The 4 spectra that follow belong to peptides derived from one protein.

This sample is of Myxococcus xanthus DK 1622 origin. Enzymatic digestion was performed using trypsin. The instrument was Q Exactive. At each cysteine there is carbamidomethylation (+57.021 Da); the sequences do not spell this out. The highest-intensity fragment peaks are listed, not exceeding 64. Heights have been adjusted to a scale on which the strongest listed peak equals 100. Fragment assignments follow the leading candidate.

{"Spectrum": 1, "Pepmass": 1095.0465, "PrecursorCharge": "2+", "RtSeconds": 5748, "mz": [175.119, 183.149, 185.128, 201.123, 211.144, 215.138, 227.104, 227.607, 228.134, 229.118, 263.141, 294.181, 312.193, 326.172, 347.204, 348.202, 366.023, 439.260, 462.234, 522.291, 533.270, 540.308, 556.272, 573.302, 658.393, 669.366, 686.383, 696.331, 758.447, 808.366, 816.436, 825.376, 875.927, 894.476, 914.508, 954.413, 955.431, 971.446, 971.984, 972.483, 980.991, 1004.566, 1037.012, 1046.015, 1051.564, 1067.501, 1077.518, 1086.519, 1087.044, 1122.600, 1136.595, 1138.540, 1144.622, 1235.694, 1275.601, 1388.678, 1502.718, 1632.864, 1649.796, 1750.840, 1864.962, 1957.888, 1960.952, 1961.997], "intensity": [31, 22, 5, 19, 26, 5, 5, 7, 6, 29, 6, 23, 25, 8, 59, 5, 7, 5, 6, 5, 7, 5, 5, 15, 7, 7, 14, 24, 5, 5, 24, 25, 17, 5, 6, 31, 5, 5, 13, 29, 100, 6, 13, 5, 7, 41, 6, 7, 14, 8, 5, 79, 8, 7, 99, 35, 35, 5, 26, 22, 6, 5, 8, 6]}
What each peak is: 175.119 [y1], 183.149 [int PL-CO], 185.128 [int AL], 201.123 [a2], 211.144 [int PL], 215.138 [int LT], 227.104 [int EP], 228.134 [int NL], 229.118 [b2], 294.181 [int PLT-H2O], 312.193 [int PLT], 326.172 [b3], 347.204 [y3], 439.260 [b4], 462.234 [y4], 522.291 [b5-H2O], 533.270 [y5], 540.308 [b5], 573.302 [int PLTFN], 669.366 [b6-H2O], 696.331 [y6], 825.376 [y7], 875.927 [y15^2], 914.508 [b8], 954.413 [y8], 971.984 [y17-H2O^2], 972.483 [y17-NH3^2], 980.991 [y17^2], 1037.012 [y18-NH3^2], 1051.564 [b9], 1067.501 [y9], 1086.519 [precursor-NH3^2], 1122.600 [b10], 1138.540 [y10], 1235.694 [b11], 1275.601 [y11], 1388.678 [y12], 1502.718 [y13], 1649.796 [y14], 1750.840 [y15], 1960.952 [y17]
Rank 1: VEPLTFNLHALEEYADATR
Probability correct: 0.99

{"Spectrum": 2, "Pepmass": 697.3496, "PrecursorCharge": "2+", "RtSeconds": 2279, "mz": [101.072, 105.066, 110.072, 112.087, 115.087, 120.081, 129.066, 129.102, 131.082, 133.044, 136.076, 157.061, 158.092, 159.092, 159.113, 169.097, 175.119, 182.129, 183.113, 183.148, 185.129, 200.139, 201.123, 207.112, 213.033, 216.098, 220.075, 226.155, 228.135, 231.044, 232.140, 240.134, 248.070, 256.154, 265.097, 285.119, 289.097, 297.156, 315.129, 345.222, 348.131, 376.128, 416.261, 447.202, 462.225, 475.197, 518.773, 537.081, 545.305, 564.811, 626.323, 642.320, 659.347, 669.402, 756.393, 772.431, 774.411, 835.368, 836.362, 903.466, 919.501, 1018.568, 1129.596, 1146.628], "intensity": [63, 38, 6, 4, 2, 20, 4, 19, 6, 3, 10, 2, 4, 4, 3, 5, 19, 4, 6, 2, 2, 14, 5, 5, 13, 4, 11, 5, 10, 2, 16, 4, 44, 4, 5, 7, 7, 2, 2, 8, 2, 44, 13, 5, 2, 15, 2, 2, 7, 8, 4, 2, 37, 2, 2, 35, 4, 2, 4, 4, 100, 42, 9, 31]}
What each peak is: 101.072 [imm Q], 112.087 [imm R-NH3], 120.081 [imm F], 133.044 [imm C(cam)], 158.092 [y1-NH3], 175.119 [y1], 185.129 [int AL], 200.139 [int QV-CO], 220.075 [a2], 228.135 [int QV], 232.140 [y2], 248.070 [b2], 289.097 [int CQ], 315.129 [int NEA], 345.222 [y3], 348.131 [a3], 376.128 [b3], 416.261 [y4], 447.202 [a4], 475.197 [b4], 545.305 [y5], 564.811 [y10-H2O^2], 642.320 [y6-NH3], 659.347 [y6], 772.431 [y7], 919.501 [y8], 1018.568 [y9], 1129.596 [y10-NH3], 1146.628 [y10]
Rank 1: SCQVFINEALGR
Probability correct: 0.99

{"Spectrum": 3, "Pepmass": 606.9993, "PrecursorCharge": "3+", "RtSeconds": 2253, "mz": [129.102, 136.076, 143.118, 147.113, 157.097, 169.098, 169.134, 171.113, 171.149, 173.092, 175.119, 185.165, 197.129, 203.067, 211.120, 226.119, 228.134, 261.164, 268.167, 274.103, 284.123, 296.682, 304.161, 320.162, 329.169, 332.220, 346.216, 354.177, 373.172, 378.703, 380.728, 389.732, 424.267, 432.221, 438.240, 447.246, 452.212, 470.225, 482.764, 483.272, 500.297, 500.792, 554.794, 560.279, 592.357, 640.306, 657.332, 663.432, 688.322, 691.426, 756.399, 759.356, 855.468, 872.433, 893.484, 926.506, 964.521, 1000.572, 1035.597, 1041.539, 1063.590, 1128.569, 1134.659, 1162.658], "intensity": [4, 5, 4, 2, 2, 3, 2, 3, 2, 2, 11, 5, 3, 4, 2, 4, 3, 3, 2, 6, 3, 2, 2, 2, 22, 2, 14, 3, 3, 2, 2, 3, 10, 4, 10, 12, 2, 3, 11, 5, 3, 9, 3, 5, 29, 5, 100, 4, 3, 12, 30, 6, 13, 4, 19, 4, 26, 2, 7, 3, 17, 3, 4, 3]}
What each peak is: 143.118 [int AV-CO], 169.098 [int PA], 169.134 [int PV-CO], 171.113 [int AV], 175.119 [y1], 197.129 [int PV], 203.067 [int SD], 211.120 [b2-NH3], 226.119 [int PQ], 261.164 [b5^2], 268.167 [int VPA], 274.103 [int SDA], 296.682 [b6^2], 304.161 [y2], 320.162 [y5-H2O^2], 329.169 [y5^2], 346.216 [b7^2], 354.177 [int PQQ], 373.172 [int AVSD], 378.703 [y6^2], 380.728 [b8-H2O^2], 389.732 [b8^2], 424.267 [b4], 432.221 [y3], 438.240 [b9-H2O^2], 447.246 [b9^2], 470.225 [int PAVSD], 482.764 [b10^2], 560.279 [y4], 592.357 [b6], 640.306 [y5-NH3], 657.332 [y5], 663.432 [a7], 691.426 [b7], 756.399 [y6], 855.468 [y7], 893.484 [b9], 926.506 [y8], 964.521 [b10], 1035.597 [a11], 1041.539 [y9], 1063.590 [b11], 1128.569 [y10], 1134.659 [a12], 1162.658 [b12]
Rank 1: ARPVPAVSDAVVPQQER
Probability correct: 0.99

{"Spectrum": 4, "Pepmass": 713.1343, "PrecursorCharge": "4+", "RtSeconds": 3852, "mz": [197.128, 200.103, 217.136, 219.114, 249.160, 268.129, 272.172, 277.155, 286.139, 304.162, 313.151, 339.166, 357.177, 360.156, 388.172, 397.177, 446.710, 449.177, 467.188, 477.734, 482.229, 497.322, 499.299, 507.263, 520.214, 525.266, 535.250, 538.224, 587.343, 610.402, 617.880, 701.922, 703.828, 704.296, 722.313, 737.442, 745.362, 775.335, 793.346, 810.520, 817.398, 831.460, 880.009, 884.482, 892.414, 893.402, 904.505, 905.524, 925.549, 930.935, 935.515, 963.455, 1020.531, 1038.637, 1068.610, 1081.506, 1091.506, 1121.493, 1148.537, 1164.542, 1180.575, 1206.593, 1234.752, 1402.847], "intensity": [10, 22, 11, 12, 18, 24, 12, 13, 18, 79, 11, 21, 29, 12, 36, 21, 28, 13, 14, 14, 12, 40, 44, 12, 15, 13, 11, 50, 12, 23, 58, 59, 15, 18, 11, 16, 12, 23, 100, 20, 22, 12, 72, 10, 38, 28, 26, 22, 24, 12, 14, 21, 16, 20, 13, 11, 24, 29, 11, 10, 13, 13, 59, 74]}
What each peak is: 197.128 [int PV], 200.103 [int AQ], 249.160 [y4^2], 268.129 [int PST-H2O], 272.172 [y2], 286.139 [int PST], 313.151 [int QPS], 357.177 [int PSTA], 388.172 [b8-H2O^2], 397.177 [b8^2], 446.710 [b9^2], 449.177 [b4-H2O], 467.188 [b4], 482.229 [b10^2], 497.322 [y4], 520.214 [b5-H2O], 525.266 [int PSTAPA], 538.224 [b5], 610.402 [y5], 617.880 [y11^2], 701.922 [y13^2], 704.296 [b7-H2O], 722.313 [b7], 737.442 [y14^2], 775.335 [b8-H2O], 793.346 [b8], 810.520 [y7], 880.009 [y17^2], 892.414 [b9], 925.549 [y8], 935.515 [y18-NH3^2], 963.455 [b10], 1038.637 [y9], 1091.506 [b11], 1234.752 [y11], 1402.847 [y13]
Rank 1: EHEAAPSAVAQPSTAPAPVIDTVLPKPR
Probability correct: 0.98

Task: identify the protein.
Conserved domain protein (MXAN_5334, Q1D1I9).

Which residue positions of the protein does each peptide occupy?
VEPLTFNLHALEEYADATR (43-61), SCQVFINEALGR (86-97), ARPVPAVSDAVVPQQER (128-144), EHEAAPSAVAQPSTAPAPVIDTVLPKPR (149-176).

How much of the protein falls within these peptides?
Covered: 76 of 254 residues = 30%.